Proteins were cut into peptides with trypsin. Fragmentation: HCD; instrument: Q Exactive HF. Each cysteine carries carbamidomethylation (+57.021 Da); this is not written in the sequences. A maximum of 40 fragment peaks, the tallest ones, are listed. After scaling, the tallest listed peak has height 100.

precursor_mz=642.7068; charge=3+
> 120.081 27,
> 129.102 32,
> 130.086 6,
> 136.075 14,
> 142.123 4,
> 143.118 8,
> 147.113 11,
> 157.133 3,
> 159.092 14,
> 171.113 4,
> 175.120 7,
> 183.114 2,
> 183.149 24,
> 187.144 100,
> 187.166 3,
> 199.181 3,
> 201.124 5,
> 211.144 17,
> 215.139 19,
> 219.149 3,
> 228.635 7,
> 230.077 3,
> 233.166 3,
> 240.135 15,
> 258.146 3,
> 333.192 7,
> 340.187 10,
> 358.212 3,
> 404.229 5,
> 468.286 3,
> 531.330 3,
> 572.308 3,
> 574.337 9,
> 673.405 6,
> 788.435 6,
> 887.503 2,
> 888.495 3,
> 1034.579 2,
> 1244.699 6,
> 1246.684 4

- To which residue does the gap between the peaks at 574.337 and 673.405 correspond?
  The gap comes to 99.068. The residue that fits is valine (V), residue mass 99.068.

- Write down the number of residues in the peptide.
  17 residues in total.

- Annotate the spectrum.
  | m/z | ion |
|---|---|
| 187.144 | a2 |
| 129.102 | y1-H2O |
| 120.081 | Imm-F |
| 183.149 | LP-CO internal |
| 215.139 | b2 |
| 211.144 | LP internal |
| 240.135 | EK-H2O internal |
| 159.092 | Imm-W |
| 147.113 | y1 |
| 340.187 | PLE internal |
| 574.337 | y5 |
| 143.118 | GL-CO internal |
| 333.192 | y2 |
| 130.086 | y1-NH3 |
| 788.435 | y7 |
| 1244.699 | y11 |
| 673.405 | y6 |
| 404.229 | y3 |
| 171.113 | GL internal |
| 358.212 | PIF internal |
| 258.146 | EK internal |
| 572.308 | PIFVD internal |
| 887.503 | y8 |
| 1034.579 | y9 |

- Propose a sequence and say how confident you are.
  1. TLPLEKPIFVDVGLAWK (prob. 99%)

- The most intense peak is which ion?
  m/z 187.144 is assigned as a2, that is, the first 2 residues (TL), charge 1+, minus CO.

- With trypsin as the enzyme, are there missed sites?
  There are none.

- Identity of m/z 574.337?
  What appears at m/z 574.337 is y5, namely the last 5 residues (GLAWK), charge 1+.